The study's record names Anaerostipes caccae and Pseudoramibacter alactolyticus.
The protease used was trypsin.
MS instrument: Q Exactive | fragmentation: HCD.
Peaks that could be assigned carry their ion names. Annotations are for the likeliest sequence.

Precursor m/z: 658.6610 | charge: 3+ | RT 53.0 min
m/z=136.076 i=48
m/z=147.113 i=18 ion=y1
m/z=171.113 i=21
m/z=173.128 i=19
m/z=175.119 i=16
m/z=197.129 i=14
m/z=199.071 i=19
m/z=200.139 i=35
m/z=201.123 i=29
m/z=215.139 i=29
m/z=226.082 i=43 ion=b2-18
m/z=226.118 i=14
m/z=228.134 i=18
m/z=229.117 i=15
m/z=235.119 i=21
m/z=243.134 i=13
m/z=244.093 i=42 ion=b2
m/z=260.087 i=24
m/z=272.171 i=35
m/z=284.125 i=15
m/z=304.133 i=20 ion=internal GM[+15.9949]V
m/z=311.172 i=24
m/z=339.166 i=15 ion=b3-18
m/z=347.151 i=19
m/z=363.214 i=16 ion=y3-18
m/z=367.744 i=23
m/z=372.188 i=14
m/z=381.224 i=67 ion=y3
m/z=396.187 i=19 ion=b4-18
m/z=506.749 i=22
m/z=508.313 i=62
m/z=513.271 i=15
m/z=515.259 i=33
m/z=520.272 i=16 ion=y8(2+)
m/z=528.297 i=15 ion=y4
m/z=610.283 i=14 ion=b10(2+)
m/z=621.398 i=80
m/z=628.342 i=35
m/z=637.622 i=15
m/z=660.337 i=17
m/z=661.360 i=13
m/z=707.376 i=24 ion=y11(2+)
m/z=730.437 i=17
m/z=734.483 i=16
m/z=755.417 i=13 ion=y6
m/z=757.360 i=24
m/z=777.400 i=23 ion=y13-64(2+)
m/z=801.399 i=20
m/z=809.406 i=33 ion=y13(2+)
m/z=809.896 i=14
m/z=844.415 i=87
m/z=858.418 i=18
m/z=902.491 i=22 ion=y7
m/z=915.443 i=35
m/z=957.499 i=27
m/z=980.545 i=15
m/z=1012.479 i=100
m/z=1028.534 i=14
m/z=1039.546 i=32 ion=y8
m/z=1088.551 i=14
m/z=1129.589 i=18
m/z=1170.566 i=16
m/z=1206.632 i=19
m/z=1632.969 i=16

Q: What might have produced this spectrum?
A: ENIGM[+15.9949]VFQHFNLFPHK
Confidence: confident
Also possible: none in contention

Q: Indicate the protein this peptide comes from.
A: ABC transporter, ATP-binding protein (ANACAC_00232, B0M9L3, Anaerostipes caccae), residues 86 to 101.